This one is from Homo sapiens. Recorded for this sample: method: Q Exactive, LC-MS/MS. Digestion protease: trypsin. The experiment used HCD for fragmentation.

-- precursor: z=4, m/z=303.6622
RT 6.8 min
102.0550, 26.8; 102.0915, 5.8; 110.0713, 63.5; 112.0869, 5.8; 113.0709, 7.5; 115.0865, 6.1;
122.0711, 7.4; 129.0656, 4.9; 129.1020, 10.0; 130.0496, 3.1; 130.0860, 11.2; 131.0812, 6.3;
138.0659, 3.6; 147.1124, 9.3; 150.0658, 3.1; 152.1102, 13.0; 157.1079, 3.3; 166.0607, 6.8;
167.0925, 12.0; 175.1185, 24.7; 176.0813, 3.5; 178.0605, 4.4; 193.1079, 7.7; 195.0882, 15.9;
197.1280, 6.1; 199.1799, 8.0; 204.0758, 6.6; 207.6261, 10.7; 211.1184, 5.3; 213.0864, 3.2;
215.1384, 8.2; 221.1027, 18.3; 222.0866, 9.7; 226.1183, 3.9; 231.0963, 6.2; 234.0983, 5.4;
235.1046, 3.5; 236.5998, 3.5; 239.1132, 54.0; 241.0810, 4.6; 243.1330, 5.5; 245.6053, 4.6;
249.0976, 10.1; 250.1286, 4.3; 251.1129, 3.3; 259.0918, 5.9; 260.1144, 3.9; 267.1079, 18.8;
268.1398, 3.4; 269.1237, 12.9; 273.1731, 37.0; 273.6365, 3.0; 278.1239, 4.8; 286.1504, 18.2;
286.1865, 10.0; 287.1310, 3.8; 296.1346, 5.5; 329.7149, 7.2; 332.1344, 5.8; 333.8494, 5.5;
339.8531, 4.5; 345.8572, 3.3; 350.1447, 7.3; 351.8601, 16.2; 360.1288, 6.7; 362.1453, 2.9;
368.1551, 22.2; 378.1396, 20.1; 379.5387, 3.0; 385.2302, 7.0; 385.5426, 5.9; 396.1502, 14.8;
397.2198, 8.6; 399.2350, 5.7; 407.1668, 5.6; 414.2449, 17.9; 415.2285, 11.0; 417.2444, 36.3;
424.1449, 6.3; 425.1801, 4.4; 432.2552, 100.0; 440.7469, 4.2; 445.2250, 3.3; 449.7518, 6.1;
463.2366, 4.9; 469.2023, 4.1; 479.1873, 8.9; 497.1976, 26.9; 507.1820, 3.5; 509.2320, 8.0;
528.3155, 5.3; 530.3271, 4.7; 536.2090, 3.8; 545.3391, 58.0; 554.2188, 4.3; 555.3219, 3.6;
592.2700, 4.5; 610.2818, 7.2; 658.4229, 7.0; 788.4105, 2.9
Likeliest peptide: GTHEELLERK
Confidence: 0.90
Chemical formula: C51H86N16O18; Theoretical neutral mass: 1210.6306 Da; Explained intensity: 68%; Protein match: Bile salt export pump (ABCB11, O95342); Neutral mass: 1210.620 Da; Stretches of unproven order: none
Ions assigned: {"Imm-E": 102.0550, "Imm-H": 110.0713, "Imm-R-NH3": 112.0869, "y1-H2O+": 129.1020, "y1-NH3+": 130.0860, "a2+": 131.0812, "y1+": 147.1124, "y2++": 152.1102, "y3-H2O++": 207.6261, "TH-CO internal": 211.1184, "EL-CO internal": 215.1384, "TH-H2O internal": 221.1027, "EE-CO internal": 231.0963, "TH internal": 239.1132, "EE-H2O internal": 241.0810, "EL internal": 243.1330, "HE-H2O internal": 249.0976, "EE internal": 259.0918, "HE internal": 267.1079, "a3+": 268.1398, "y4++": 273.1731, "b3-H2O+": 278.1239, "ER internal": 286.1504, "y2-NH3+": 286.1865, "b3+": 296.1346, "y5++": 329.7149, "THE-H2O internal": 350.1447, "y8+++": 351.8601, "THE internal": 368.1551, "HEE-H2O internal": 378.1396, "y6-H2O++": 385.2302, "y9+++": 385.5426, "HEE internal": 396.1502, "LER internal": 399.2350, "b4-H2O+": 407.1668, "y3-H2O+": 414.2449, "y3-NH3+": 415.2285, "b4+": 425.1801, "y3+": 432.2552, "y7-H2O++": 449.7518, "THEE internal": 497.1976, "HEEL internal": 509.2320, "y4-NH3+": 528.3155, "b5-H2O+": 536.2090, "y4+": 545.3391, "b5+": 554.2188, "y5+": 658.4229}